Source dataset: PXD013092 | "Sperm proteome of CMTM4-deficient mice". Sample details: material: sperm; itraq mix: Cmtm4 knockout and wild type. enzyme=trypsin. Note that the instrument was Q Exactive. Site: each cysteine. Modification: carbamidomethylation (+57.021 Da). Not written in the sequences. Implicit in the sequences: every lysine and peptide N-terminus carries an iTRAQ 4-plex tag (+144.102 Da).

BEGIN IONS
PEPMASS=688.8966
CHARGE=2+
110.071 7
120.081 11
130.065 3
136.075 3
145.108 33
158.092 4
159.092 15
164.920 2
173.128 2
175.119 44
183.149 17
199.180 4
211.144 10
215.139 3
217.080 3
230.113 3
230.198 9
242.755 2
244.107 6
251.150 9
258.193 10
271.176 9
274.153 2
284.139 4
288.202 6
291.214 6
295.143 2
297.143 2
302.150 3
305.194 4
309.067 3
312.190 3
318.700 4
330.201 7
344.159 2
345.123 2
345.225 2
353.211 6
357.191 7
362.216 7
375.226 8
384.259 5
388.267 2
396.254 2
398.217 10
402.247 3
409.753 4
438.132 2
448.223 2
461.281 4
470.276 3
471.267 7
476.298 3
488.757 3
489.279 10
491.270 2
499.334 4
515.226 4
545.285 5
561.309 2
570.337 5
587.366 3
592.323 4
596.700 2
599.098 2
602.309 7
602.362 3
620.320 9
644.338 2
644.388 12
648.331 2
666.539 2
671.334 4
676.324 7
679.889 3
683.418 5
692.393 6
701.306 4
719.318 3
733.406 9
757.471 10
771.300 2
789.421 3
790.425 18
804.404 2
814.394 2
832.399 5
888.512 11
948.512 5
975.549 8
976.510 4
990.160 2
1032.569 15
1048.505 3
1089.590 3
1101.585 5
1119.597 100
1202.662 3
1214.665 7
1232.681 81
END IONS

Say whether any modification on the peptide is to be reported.
No, nothing to report.

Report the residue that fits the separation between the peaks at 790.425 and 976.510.
They sit 186.085 apart, and that matches tryptophan (W) (residue mass 186.079).

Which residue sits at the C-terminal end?
Arginine, i.e. R.

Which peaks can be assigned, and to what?
y1 at 175.119, y2 at 288.202, y4 at 587.366, y5 at 644.388, y6 at 757.471, y7 at 888.512, y8 at 975.549, y9 at 1032.569, y10 at 1119.597, b1 at 258.193, b2 at 345.225, b3 at 402.247, b4 at 489.279, b5 at 620.320, b6 at 733.406, b7 at 790.425, b8 at 976.510, b9 at 1089.590, b10 at 1202.662, y1-NH3 at 158.092, y2-NH3 at 271.176, y3-NH3 at 384.259, y4-NH3 at 570.337, y10-H2O at 1101.585, b4-H2O at 471.267, b5-H2O at 602.309, a1 at 230.198, a4 at 461.281, a5 at 592.323, a8 at 948.512, precursor-H2O++ at 679.889, internal-GW at 244.107, internal-LGW at 357.191, internal-LGWL at 470.276, immonium W at 159.092, tag ion at 145.108

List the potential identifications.
ISGSMLGWLIR (confidence 99%)

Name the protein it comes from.
Bactericidal permeability-increasing protein (Bpi, Q67E05), residues 172 to 182.